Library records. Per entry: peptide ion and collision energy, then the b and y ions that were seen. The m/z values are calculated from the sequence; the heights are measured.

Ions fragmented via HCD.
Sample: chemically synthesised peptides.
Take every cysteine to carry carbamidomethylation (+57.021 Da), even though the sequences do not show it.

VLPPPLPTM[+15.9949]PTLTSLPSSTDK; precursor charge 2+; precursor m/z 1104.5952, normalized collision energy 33
	147.1128;5% "y1"
	213.1598;7% "b2"
	262.1397;4% "y2"
	363.1874;5% "y3"
	407.2653;2% "b4"
	450.2195;5% "y4"
	537.2515;2% "y5"
	634.3043;46% "y6"
	747.3883;5% "y7"
	796.3978;11% "y15++"
	834.4203;6% "y8"
	852.9399;2% "y16++"
	901.4662;9% "y17++"
	935.4680;6% "y9"
	949.9926;55% "y18++"
	998.5190;100% "y19++"
	1149.5997;1% "y11"
	1246.6525;14% "y12"
	1591.7883;6% "y15"

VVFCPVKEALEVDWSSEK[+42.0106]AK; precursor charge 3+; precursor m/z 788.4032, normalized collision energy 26
	147.1128;10% "y1"
	199.1441;33% "b2"
	218.1499;11% "y2"
	346.2125;12% "b3"
	388.2554;16% "y3"
	439.2243;10% "y7++"
	480.2546;6% "b8++"
	506.2432;15% "b4"
	515.7731;14% "b9++"
	517.2980;10% "y4"
	546.2720;5% "y9++"
	572.3152;12% "b10++"
	604.3301;42% "y5"
	636.8365;32% "b11++"
	686.3707;6% "b12++"
	691.3621;95% "y6"
	702.3643;11% "b6"
	743.8842;11% "b13++"
	831.4227;6% "y14++"
	836.9238;8% "b14++"
	877.4414;69% "y7"
	929.4833;43% "y16++"
	959.5019;9% "b8"
	992.4683;100% "y8"
	1009.4986;15% "y17++"
	1030.5391;30% "b9"
	1073.5299;2% "b18++"
	1083.0328;28% "y18++"
	1091.5367;37% "y9"
	1132.5670;3% "y19++"
	1143.6230;21% "b10"
	1220.5793;23% "y10"
	1272.6656;33% "b11"
	1333.6635;6% "y11"
	1371.7341;7% "b12"
	1486.7610;22% "b13"

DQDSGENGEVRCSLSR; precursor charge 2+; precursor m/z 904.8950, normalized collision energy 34
	175.1190;18% "y1"
	244.0928;8% "b2"
	262.1510;4% "y2"
	359.1198;4% "b3"
	462.2671;3% "y4"
	503.1732;3% "b5"
	532.2693;4% "y9++"
	589.2908;20% "y10++"
	622.2977;9% "y5"
	682.3228;5% "y12++"
	725.8388;100% "y13++"
	783.3523;8% "y14++"
	847.3815;63% "y15++"
	877.4672;4% "y7"

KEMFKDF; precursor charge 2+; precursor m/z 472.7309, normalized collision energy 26
	166.0863;45% "y1"
	258.1448;10% "b2"
	281.1132;59% "y2"
	389.1853;12% "b3"
	390.1915;71% "b6++"
	409.2082;45% "y3"
	536.2537;31% "b4"
	556.2766;39% "y4"
	664.3487;45% "b5"
	687.3171;90% "y5"
	779.3756;27% "b6"
	816.3597;100% "y6"

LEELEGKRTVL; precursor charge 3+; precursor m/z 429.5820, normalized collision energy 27
	132.1019;3% "y1"
	243.1339;16% "b2"
	337.2214;7% "y6++"
	372.1765;4% "b3"
	401.7427;5% "y7++"
	458.2847;16% "y8++"
	488.3191;3% "y4"
	522.8060;61% "y9++"
	578.3220;38% "b10++"
	587.3273;100% "y10++"
	616.4141;1% "y5"
	673.4355;11% "y6"
	802.4781;9% "y7"
	915.5622;3% "y8"

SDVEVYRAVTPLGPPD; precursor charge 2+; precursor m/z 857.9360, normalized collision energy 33
	203.0663;3% "b2"
	231.0975;37% "y2"
	302.1347;5% "b3"
	328.1503;100% "y3"
	385.1718;30% "y4"
	431.1772;6% "b4"
	498.2558;1% "y5"
	530.2457;3% "b5"
	595.3086;28% "y6"
	694.3644;1% "b13++"
	696.3563;13% "y7"
	849.4101;8% "b7"
	920.4472;5% "b8"
	1019.5156;18% "b9"
	1022.5629;4% "y10"
	1120.5634;27% "b10"
	1185.6262;10% "y11"
	1284.6947;3% "y12"
	1330.7002;18% "b12"
	1387.7216;37% "b13"
	1413.7373;3% "y13"

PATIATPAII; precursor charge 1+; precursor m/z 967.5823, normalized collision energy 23
	270.1448;6% "b3"
	383.2289;10% "b4"
	413.2758;28% "y4"
	454.2660;23% "b5"
	514.3235;18% "y5"
	555.3137;100% "b6"
	585.3607;7% "y6"
	652.3665;4% "b7"
	698.4447;2% "y7"
	723.4036;19% "b8"
	799.4924;3% "y8"
	836.4876;72% "b9"

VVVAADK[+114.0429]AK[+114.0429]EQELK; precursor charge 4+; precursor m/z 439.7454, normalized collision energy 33
	147.1128;53% "y1"
	199.1441;100% "b2"
	260.1969;56% "y2"
	298.2125;13% "b3"
	369.2496;7% "b4"
	389.2395;20% "y3"
	444.7429;8% "y6++"
	480.2614;6% "y7++"
	517.2980;28% "y4"
	601.3304;34% "y8++"
	646.3406;61% "y5"
	658.8439;30% "y9++"
	694.3624;38% "y10++"
	729.8810;40% "y11++"
	779.4152;4% "y12++"
	888.4785;46% "y6"
	959.5156;61% "y7"
	1316.6804;4% "y9"